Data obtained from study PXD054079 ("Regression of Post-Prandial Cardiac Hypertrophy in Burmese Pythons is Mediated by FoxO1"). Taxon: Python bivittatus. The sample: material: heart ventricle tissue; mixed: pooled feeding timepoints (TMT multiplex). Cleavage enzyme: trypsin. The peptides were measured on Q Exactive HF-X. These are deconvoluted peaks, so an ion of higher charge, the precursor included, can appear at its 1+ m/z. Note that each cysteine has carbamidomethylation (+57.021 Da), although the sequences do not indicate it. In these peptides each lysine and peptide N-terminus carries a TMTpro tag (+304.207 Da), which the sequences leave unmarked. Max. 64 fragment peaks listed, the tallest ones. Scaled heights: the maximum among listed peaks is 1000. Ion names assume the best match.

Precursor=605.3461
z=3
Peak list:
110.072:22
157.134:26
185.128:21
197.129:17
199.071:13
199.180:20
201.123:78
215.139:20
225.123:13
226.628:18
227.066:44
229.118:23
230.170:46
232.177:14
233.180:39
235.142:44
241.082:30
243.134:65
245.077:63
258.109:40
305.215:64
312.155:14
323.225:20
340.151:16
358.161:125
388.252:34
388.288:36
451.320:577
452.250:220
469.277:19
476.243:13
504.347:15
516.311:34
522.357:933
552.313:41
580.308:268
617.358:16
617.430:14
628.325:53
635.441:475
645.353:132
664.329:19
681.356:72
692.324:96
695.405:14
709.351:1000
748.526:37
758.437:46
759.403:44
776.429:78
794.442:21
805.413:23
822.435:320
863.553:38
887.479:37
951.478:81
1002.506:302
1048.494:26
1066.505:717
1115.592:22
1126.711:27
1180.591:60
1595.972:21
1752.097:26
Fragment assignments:
- 451.320: y1 +K
- 522.357: y2 +A
- 635.441: y3 +L
- 748.526: y4 +I
- 863.553: y5 +D
- 452.250: b1 +M[+15.9949]
- 580.308: b2 +Q
- 709.351: b3 +E
- 822.435: b4 +L
- 951.478: b5 +E
- 1066.505: b6 +D
- 504.347: y2-H2O
- 617.430: y3-H2O
- 516.311: b2-CH4SO
- 645.353: b3-CH4SO
- 692.324: b3-NH3
- 758.437: b4-CH4SO
- 805.413: b4-NH3
- 887.479: b5-CH4SO
- 1002.506: b6-CH4SO
- 1048.494: b6-H2O
- 1115.592: b7-CH4SO
- 552.313: a2
- 681.356: a3
- 794.442: a4
- 157.134: int(LA-CO)
- 185.128: int(LA)
- 201.123: int(DI-CO)
- 215.139: int(EL-CO)
- 225.123: int(EL-H2O)
- 227.066: int(ED-H2O)
- 229.118: int(DI)
- 243.134: int(EL)
- 245.077: int(ED)
- 258.109: int(QE)
- 340.151: int(LED-H2O)
- 358.161: int(LED)
- 305.215: cleaved tag
Proposed sequence: M[+15.9949]QELEDILAK, high, 99%
Elemental formula: C67[13C]14H138N14[15N]4O25S
Calculated monoisotopic mass: 1813.0152 Da
Precursor mass error: +0.7 ppm
Explained intensity: 89%
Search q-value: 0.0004
From protein: Lamin-B1 (LMNB1, A0A9F5IP76)
Protein positions: 323-332
Species: Python bivittatus
Measured neutral mass: 1813.016 Da
Residues whose order the peaks leave open: none